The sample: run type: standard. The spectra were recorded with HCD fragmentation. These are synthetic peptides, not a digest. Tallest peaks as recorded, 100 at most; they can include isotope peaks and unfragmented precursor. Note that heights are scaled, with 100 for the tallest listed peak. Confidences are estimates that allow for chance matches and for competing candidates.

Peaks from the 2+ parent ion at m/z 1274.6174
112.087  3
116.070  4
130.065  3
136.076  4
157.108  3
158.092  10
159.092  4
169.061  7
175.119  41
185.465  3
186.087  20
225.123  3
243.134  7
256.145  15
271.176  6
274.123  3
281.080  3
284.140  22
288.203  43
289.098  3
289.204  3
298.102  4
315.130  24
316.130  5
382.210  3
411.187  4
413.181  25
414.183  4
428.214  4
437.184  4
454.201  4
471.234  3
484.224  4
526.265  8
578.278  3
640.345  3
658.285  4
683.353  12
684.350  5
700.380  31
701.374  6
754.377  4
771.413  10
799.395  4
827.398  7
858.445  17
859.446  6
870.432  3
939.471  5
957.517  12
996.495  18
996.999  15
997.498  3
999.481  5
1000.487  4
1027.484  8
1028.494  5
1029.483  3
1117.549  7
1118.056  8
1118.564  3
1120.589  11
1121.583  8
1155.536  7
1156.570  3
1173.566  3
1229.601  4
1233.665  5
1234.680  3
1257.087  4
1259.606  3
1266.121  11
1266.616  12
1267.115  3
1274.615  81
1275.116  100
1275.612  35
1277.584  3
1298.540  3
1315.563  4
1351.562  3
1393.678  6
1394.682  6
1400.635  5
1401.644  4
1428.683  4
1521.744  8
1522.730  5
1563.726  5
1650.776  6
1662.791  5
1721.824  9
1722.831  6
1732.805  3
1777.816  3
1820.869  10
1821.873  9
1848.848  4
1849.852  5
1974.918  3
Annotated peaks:
175.119  y1
288.203  y2
700.380  y5
771.413  y6
858.445  y7
957.517  y8
1120.589  y9
1233.665  y10
1393.678  y11
1521.744  y12
1650.776  y13
1721.824  y14
939.471  y15++
996.495  y16++
1117.549  y18++
186.087  b2
315.130  b3
428.214  b4
827.398  b7
1027.484  b9
1155.536  b10
578.278  b10++
1315.563  b11
658.285  b11++
1777.816  b15
1848.848  b16
157.108  y1-H2O
271.176  y2-NH3
683.353  y5-NH3
754.377  y6-NH3
1974.918  y16-NH3
1173.566  y19-NH3++
169.061  b2-NH3
298.102  b3-NH3
411.187  b4-NH3
1298.540  b11-NH3
158.092  a2
999.481  a9
1820.869  a16
1266.121  parent-NH3++
1274.615  parent++
225.123  int EL-H2O
243.134  int EL
256.145  int PW-CO
274.123  int C(+57.02)L
284.140  int PW
289.098  int QC(+57.02)
316.130  int WE
413.181  int PWE
437.184  int C(+57.02)LY
471.234  int ENRA
526.265  int PWEL
112.087  immonium R-NH3
136.076  immonium Y
159.092  immonium W
289.204  y2 13C
414.183  int PWE 13C
859.446  y7 13C
996.999  y16++ 13C
997.498  y16++ 13C2
1000.487  a9 13C
1028.494  b9 13C
1118.056  y18++ 13C
1118.564  y18++ 13C2
1121.583  y9 13C
1266.616  parent-NH3++ 13C
1267.115  parent-NH3++ 13C2
1275.116  parent++ 13C
1275.612  parent++ 13C2
1394.682  y11 13C
1722.831  y14 13C
1821.873  a16 13C
1849.852  b16 13C
Leading candidate: GQELENRAEQC(+57.02)LYVSAPWELR, firm, 99%
Modified residues: carbamidomethylation on C11
Elemental formula: C110H170N32O36S
Calculated monoisotopic mass: 2547.2176 Da
Precursor error: +1.0 ppm
Explained intensity: 89%
Bonds covered: 17 of 20
Observed mass: 2547.220 Da
Residues whose order the peaks leave open: G1-Q2, P17-E19